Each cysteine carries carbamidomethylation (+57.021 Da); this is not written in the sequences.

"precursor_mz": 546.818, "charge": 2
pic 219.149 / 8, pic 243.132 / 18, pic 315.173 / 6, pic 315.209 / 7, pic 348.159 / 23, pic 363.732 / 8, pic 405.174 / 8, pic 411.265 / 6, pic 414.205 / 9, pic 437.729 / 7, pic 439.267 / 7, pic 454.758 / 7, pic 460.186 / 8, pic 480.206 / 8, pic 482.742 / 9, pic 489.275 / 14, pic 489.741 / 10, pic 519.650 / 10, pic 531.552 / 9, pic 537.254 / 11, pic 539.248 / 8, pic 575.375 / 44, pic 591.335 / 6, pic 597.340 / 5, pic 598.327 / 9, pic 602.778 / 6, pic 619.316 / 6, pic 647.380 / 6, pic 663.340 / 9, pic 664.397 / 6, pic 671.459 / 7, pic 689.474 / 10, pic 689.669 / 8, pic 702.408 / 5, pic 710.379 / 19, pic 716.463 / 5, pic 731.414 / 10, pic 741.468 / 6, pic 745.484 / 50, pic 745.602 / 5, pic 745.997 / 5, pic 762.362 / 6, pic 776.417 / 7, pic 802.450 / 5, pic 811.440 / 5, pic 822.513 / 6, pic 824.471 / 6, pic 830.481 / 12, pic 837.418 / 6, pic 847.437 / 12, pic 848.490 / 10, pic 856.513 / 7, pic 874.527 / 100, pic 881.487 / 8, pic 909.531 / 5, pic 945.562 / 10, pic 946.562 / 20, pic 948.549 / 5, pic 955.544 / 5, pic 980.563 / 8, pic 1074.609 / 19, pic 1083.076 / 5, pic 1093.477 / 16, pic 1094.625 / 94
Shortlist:
1) FAEGITK[hydroxyisobutyryl]IK (likely, 65%)
2) FAEGITKIK[hydroxyisobutyryl] (long shot, 20%)
Interpreted peaks, assuming the first:
pic 219.149 / 8 = n/a, pic 243.132 / 18 = n/a, pic 315.173 / 6 = n/a, pic 315.209 / 7 = n/a, pic 348.159 / 23 = b_3, pic 363.732 / 8 = n/a, pic 405.174 / 8 = b_4, pic 411.265 / 6 = n/a, pic 414.205 / 9 = n/a, pic 437.729 / 7 = n/a, pic 439.267 / 7 = n/a, pic 454.758 / 7 = n/a, pic 460.186 / 8 = n/a, pic 480.206 / 8 = n/a, pic 482.742 / 9 = n/a, pic 489.275 / 14 = n/a, pic 489.741 / 10 = n/a, pic 519.650 / 10 = n/a, pic 531.552 / 9 = n/a, pic 537.254 / 11 = n/a, pic 539.248 / 8 = n/a, pic 575.375 / 44 = y_4, pic 591.335 / 6 = n/a, pic 597.340 / 5 = n/a, pic 598.327 / 9 = n/a, pic 602.778 / 6 = n/a, pic 619.316 / 6 = b_6, pic 647.380 / 6 = n/a, pic 663.340 / 9 = n/a, pic 664.397 / 6 = n/a, pic 671.459 / 7 = n/a, pic 689.474 / 10 = n/a, pic 689.669 / 8 = n/a, pic 702.408 / 5 = n/a, pic 710.379 / 19 = n/a, pic 716.463 / 5 = n/a, pic 731.414 / 10 = n/a, pic 741.468 / 6 = n/a, pic 745.484 / 50 = y_6, pic 745.602 / 5 = n/a, pic 745.997 / 5 = n/a, pic 762.362 / 6 = n/a, pic 776.417 / 7 = n/a, pic 802.450 / 5 = n/a, pic 811.440 / 5 = n/a, pic 822.513 / 6 = n/a, pic 824.471 / 6 = n/a, pic 830.481 / 12 = n/a, pic 837.418 / 6 = n/a, pic 847.437 / 12 = n/a, pic 848.490 / 10 = n/a, pic 856.513 / 7 = y_7-H2O, pic 874.527 / 100 = y_7, pic 881.487 / 8 = n/a, pic 909.531 / 5 = n/a, pic 945.562 / 10 = y_8, pic 946.562 / 20 = n/a, pic 948.549 / 5 = n/a, pic 955.544 / 5 = n/a, pic 980.563 / 8 = n/a, pic 1074.609 / 19 = n/a, pic 1083.076 / 5 = n/a, pic 1093.477 / 16 = n/a, pic 1094.625 / 94 = n/a

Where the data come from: Sample organism: Mus musculus. Conditions of this sample: material: kidney. Digestion was done with trypsin. The mass spectrometer was timsTOF Pro. Note that fragments of known charge are reported as if singly charged.